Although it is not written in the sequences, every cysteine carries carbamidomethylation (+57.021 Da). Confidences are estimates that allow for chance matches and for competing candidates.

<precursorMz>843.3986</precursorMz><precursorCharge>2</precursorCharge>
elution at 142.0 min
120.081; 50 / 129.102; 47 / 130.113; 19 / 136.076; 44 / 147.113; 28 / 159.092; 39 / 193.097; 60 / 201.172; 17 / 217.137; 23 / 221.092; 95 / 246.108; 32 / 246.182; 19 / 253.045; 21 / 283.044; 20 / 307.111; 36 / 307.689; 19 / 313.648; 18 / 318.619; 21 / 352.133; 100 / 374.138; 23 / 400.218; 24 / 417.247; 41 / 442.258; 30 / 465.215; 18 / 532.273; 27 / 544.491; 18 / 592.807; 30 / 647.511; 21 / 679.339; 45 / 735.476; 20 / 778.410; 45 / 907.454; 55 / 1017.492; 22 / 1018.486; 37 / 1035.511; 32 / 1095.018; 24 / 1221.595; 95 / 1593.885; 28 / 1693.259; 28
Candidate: GYMIWQEVFDNGVK
Estimated probability: 90%
PTMs: none
Calculated mass: 1684.7919 Da
Backbone bonds with an ion: 11 of 13
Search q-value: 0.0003
Protein match: Beta-hexosaminidase (HEXB, A0A671W3X0)
Protein positions: 397-410
Order not shown by the fragments: G1-Y2, N11-G12
Peak assignments: 352.133 is b3, 221.092 is b2, 1221.595 is y10, 193.097 is a2, 907.454 is y8, 120.081 is Imm-F, 129.102 is y1-H2O, 778.410 is y7, 679.339 is y6, 136.076 is Imm-Y, 417.247 is y4, 159.092 is Imm-W, 1018.486 is y9-NH3, 1035.511 is y9, 147.113 is y1, 532.273 is y5, 400.218 is y4-NH3, 1017.492 is y9-H2O, 246.182 is y2, 465.215 is b4

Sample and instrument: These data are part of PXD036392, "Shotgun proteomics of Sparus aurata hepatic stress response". The biological source of the sample is Sparus aurata. The sample: material: liver; trial: hypoxia; time: 48 h. Cleaved with trypsin. Spectra from Q Exactive.